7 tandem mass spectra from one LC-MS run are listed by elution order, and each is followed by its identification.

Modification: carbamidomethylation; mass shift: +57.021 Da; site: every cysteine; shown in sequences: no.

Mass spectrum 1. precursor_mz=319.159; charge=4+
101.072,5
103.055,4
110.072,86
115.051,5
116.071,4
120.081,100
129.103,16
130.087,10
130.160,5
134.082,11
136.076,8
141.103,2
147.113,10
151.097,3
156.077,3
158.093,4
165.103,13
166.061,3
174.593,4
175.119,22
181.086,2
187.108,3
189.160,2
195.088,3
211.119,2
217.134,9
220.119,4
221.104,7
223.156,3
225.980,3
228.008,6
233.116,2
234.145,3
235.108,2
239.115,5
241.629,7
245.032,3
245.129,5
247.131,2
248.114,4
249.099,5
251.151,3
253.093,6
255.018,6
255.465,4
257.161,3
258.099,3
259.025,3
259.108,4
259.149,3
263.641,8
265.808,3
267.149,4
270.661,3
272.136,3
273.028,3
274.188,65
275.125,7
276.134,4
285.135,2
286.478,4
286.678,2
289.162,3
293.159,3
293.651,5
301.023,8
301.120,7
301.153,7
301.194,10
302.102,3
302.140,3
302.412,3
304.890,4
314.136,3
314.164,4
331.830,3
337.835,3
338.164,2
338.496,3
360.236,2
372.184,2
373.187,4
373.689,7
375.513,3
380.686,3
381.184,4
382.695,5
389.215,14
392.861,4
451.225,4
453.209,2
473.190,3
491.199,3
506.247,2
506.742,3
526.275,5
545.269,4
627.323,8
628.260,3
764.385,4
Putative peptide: PFQHHTHDVR [confident]
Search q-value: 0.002
Annotation:
101.072 → imm(Q)
110.072 → imm(H)
120.081 → imm(F)
158.093 → y1-NH3
175.119 → y1
211.119 → internal HT-CO
217.134 → a2
221.104 → internal HT-H2O
239.115 → internal HT
245.129 → b2
247.131 → internal HH-CO
253.093 → internal HD
255.465 → y6+++
257.161 → y2-NH3
263.641 → y4++
274.188 → y2
275.125 → internal HH
276.134 → internal FQ
301.153 → y7+++
314.164 → y5++
372.184 → y3-NH3
373.187 → b3
373.689 → y6-H2O++
382.695 → y6++
389.215 → y3
392.861 → y9+++
451.225 → y7++
453.209 → internal THDV
491.199 → internal HTHD
506.247 → y8-H2O++
506.742 → y8-NH3++
526.275 → y4
627.323 → y5
764.385 → y6

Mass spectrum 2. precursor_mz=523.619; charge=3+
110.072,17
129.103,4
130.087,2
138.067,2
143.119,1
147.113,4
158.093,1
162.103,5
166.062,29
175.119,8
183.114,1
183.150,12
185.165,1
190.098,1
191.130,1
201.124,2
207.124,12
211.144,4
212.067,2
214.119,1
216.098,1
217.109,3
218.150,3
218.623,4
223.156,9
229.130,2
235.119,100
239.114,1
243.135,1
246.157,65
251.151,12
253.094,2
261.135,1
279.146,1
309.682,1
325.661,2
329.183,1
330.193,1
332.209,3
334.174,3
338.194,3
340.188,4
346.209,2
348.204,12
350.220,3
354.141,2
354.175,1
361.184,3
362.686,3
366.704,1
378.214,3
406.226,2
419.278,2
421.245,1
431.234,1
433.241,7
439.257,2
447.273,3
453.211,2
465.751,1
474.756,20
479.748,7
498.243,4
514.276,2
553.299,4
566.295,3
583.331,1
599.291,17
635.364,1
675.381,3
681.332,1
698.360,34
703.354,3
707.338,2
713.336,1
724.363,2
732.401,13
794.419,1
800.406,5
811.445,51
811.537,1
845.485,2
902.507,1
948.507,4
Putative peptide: PIEVNNGLGK(gg)SQAK [fairly confident]
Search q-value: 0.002
Annotation:
129.103 → y1-H2O
130.087 → y1-NH3
147.113 → y1
183.150 → a2
201.124 → y2-NH3
211.144 → b2
218.150 → y2
329.183 → y3-NH3
338.194 → y5++
340.188 → b3
346.209 → y3
366.704 → y6++
421.245 → b4-H2O
433.241 → y4
439.257 → b4
553.299 → b5
675.381 → y5
703.354 → b13-NH3++
707.338 → b7-NH3
724.363 → b7
732.401 → y6
845.485 → y7
902.507 → y8

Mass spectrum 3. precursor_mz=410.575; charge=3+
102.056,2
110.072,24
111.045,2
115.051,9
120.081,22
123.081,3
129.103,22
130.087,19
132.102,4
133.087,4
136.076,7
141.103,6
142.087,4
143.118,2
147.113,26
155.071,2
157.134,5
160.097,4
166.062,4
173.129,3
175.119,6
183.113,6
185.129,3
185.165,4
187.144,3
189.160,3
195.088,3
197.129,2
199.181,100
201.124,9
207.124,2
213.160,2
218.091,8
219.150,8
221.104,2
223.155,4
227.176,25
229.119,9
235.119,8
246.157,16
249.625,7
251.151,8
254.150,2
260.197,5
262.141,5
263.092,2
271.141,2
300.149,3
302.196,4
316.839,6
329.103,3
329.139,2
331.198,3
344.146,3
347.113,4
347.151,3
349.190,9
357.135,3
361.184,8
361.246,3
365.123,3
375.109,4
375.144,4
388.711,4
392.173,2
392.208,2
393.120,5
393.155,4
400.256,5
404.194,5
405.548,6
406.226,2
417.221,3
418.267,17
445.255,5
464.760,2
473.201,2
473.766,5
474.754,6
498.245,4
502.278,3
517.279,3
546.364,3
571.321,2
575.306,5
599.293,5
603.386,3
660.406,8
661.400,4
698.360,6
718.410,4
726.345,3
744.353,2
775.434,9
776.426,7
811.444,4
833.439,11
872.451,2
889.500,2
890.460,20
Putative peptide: NLLIDDKGTIK [confident]
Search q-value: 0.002
Annotation:
129.103 → y1-H2O
130.087 → y1-NH3
147.113 → y1
201.124 → y4-NH3++
260.197 → y2
331.198 → y6++
361.246 → y3
388.711 → y7++
400.256 → y4-H2O
418.267 → y4
445.255 → y8++
546.364 → y5
661.400 → y6
776.426 → y7
889.500 → y8

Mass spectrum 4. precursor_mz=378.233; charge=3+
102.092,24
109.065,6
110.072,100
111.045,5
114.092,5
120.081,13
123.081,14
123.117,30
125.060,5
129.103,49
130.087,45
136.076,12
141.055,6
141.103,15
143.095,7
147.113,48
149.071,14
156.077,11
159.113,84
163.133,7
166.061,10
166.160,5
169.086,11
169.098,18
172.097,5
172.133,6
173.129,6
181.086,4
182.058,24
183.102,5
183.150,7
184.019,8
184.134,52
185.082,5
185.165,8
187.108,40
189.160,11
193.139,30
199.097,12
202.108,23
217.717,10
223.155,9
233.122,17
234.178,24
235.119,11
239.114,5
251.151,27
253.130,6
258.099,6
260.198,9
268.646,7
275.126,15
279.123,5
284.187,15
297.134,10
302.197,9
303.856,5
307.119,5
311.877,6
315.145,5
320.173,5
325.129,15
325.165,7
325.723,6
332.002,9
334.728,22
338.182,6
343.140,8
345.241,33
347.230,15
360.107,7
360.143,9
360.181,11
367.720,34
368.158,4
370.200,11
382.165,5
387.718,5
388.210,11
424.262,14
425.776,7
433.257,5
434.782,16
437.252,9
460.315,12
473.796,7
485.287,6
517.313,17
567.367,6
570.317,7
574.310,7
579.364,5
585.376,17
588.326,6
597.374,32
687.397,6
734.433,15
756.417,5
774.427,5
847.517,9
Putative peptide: VSVLHHLSIK [confident]
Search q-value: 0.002
Annotation:
110.072 → imm(H)
129.103 → y1-H2O
130.087 → y1-NH3
147.113 → y1
159.113 → a2
169.098 → b2-H2O
187.108 → b2
260.198 → y2
320.173 → internal HLS-H2O
338.182 → internal HLS
347.230 → y3
367.720 → y6++
388.210 → internal LHH
424.262 → y7++
437.252 → b8++
460.315 → y4
473.796 → y8++
517.313 → y9++
579.364 → y5-H2O
597.374 → y5
734.433 → y6
847.517 → y7

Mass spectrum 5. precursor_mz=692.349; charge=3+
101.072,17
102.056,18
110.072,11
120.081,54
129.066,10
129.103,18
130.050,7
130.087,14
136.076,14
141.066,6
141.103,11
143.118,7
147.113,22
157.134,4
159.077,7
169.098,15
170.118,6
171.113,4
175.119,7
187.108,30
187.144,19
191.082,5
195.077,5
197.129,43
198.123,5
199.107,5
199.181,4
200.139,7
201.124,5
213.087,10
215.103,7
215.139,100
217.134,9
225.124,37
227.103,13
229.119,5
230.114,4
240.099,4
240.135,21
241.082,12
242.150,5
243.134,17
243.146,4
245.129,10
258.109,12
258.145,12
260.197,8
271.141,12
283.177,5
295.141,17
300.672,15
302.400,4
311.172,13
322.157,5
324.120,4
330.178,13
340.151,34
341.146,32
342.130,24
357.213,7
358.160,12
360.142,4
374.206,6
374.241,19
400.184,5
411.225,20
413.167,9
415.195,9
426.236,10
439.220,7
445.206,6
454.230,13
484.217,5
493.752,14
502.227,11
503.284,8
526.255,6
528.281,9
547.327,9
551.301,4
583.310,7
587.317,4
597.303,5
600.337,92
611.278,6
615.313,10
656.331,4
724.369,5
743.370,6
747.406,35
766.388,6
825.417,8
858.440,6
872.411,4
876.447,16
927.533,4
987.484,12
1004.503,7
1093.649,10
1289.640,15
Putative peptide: ELDVSK(gg)N(deam)GIQEFPENIK [fairly confident]
Annotation:
101.072 → imm(Q)
102.056 → a1
120.081 → imm(F)
129.103 → y1-H2O
130.087 → y1-NH3
143.118 → internal GI-CO
147.113 → y1
169.098 → internal VS-H2O
171.113 → internal GI
187.108 → internal VS
199.107 → internal PE-CO
201.124 → internal LD-CO
215.103 → internal DV
215.139 → a2
217.134 → internal FP-CO
225.124 → b2-H2O
227.103 → internal PE
229.119 → internal LD
230.114 → internal QE-CO
240.099 → internal QE-H2O
242.150 → internal IQ
243.134 → b2
245.129 → internal FP
258.109 → internal QE
260.197 → y2
300.672 → y5++
330.178 → internal SK(gg)
340.151 → b3-H2O
341.146 → internal PEN
357.213 → y3-NH3
358.160 → b3
374.206 → y6++
374.241 → y3
415.195 → internal K(gg)N(deam)G
439.220 → b4-H2O
445.206 → internal SK(gg)N(deam)
454.230 → internal PENI
493.752 → y8-H2O++
502.227 → internal SK(gg)N(deam)G
503.284 → y4
526.255 → b5-H2O
528.281 → internal K(gg)N(deam)GI
583.310 → y5-NH3
600.337 → y5
747.406 → y6
766.388 → y12++
858.440 → y7-H2O
876.447 → y7
987.484 → y8-NH3
1004.503 → y8
1289.640 → y11

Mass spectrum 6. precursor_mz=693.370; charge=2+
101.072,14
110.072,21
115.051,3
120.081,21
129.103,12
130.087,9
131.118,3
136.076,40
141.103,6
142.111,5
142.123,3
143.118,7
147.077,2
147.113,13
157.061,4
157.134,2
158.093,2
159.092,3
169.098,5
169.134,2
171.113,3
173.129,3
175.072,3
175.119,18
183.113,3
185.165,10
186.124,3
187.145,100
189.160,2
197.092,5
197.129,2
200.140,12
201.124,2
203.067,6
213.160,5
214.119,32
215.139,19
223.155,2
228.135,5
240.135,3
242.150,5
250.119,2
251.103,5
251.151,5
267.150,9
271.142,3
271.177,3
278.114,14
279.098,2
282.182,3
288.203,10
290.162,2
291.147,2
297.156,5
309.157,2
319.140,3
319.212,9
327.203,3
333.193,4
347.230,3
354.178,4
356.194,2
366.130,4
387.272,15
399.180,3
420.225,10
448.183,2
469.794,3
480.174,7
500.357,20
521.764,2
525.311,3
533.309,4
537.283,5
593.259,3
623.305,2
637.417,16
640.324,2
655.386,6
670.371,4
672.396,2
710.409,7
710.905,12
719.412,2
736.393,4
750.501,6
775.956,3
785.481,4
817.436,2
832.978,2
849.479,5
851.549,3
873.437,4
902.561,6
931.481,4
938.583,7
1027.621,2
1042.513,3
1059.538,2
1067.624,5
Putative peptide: VNIQNFHISWK [confident]
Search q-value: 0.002
Annotation:
101.072 → imm(Q)
110.072 → imm(H)
120.081 → imm(F)
129.103 → y1-H2O
130.087 → y1-NH3
147.113 → y1
159.092 → imm(W)
186.124 → a2
197.092 → b2-NH3
214.119 → b2
327.203 → b3
333.193 → y2
356.194 → internal NIQ
399.180 → internal NFH
420.225 → y3
521.764 → y8-NH3++
533.309 → y4
670.371 → y5
817.436 → y6
931.481 → y7
1042.513 → y8-NH3
1059.538 → y8

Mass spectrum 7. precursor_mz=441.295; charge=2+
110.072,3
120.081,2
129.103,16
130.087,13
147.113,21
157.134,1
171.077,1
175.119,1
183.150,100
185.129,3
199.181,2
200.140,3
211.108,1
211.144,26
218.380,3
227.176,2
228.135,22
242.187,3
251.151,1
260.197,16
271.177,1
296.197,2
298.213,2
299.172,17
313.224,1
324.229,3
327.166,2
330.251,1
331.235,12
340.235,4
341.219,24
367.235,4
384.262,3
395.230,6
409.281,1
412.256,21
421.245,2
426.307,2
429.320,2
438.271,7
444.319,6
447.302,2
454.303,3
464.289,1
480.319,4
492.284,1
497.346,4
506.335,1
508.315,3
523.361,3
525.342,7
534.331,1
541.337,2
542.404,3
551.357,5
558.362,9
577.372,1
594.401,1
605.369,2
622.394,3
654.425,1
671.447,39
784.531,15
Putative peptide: PILNLALK [confident]
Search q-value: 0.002
Annotation:
129.103 → y1-H2O
130.087 → y1-NH3
147.113 → y1
157.134 → internal LA-CO
183.150 → a2
185.129 → internal LA
199.181 → internal IL-CO
200.140 → internal LN-CO
211.144 → b2
227.176 → internal IL
228.135 → internal LN
242.187 → y2-H2O
260.197 → y2
298.213 → internal LAL
299.172 → internal NLA
313.224 → y3-H2O
324.229 → b3
331.235 → y3
341.219 → internal ILN
412.256 → internal LNLA
421.245 → b4-NH3
426.307 → y4-H2O
438.271 → b4
444.319 → y4
454.303 → internal ILNL
523.361 → a5
534.331 → b5-NH3
541.337 → y5-NH3
551.357 → b5
558.362 → y5
594.401 → a6
605.369 → b6-NH3
622.394 → b6
654.425 → y6-NH3
671.447 → y6
784.531 → y7

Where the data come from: The sample was obtained from Homo sapiens. The study develops a data-independent acquisition workflow for antibody-enriched diGly (ubiquitin remnant) peptides and applies it to TNF signaling and the circadian ubiquitinome in human cell lines. Conditions of this sample: strain: U2OS; material: cells; treatment: MG132 (proteasome inhibitor); dose: 10 µM; time: 4 h; medium: DMEM with 10% fetal bovine serum; extract: diGly (K-ε-GG) antibody enrichment; fraction: pool P2. Enzyme: trypsin. Precursors were fragmented using HCD; instrument: Q Exactive.